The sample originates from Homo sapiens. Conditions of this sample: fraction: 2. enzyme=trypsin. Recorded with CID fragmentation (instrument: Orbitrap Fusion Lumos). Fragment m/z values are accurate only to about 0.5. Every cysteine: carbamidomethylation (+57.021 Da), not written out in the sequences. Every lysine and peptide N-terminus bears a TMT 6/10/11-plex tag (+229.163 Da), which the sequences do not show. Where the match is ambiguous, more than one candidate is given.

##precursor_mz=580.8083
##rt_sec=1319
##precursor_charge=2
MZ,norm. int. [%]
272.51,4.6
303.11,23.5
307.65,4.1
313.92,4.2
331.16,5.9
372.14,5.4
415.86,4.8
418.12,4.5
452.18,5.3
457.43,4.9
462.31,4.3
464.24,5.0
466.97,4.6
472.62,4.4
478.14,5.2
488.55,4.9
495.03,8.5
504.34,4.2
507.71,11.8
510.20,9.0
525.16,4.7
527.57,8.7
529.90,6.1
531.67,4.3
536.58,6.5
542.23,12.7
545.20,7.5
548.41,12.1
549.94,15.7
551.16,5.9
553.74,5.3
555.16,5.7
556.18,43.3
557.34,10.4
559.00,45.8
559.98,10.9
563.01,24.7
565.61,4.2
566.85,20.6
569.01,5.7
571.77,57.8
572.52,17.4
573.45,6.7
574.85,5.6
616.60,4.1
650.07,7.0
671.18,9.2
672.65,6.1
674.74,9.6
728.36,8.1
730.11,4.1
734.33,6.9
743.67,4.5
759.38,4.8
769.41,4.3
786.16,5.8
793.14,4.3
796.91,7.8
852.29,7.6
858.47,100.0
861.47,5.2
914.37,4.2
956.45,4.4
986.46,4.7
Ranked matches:
#1 EEAIADQR (probable)
Molecular formula: C45[13C]4H82N13[15N]O18; Monoisotopic mass: 1159.6036 Da; Error: -1.3 ppm; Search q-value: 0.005; From protein: Coiled-coil domain-containing protein 8 (CCDC8, Q9H0W5); Residues the ladder does not order: E1-A3, I4-A5
Fragment ions: 303.11: y2, 331.16: a1, 418.12: y3, 542.23: b3-NH3, 559.00: b3, 559.98: b3 13C, 571.77: p-H2O^2+, 858.47: b6, 986.46: b7